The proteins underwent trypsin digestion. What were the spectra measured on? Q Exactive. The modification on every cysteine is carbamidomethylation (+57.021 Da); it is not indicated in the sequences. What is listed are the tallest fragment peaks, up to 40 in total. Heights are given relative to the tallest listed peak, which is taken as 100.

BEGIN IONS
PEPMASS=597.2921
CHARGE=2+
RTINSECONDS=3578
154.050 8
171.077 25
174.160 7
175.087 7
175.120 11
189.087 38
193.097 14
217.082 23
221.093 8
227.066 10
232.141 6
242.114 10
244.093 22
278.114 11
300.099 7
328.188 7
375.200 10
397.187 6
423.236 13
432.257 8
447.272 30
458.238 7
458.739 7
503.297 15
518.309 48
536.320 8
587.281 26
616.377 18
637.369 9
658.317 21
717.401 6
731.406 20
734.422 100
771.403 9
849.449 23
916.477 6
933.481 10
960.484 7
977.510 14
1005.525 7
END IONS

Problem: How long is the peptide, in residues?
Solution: Residue count: 10.

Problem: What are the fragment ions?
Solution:
y1 +R	175.120
y3 +TF	423.236
y4 +L	536.320
y5 +T	637.369
y6 +P	734.422
y7 +D	849.449
y8 +Q	977.510
b2 +SE	217.082
y4-H2O	518.309
y6-NH3	717.401
y8-NH3	960.484
a2	189.087
int QD	244.093

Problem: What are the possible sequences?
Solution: SEQDPTLTFR
Posterior probability: 0.99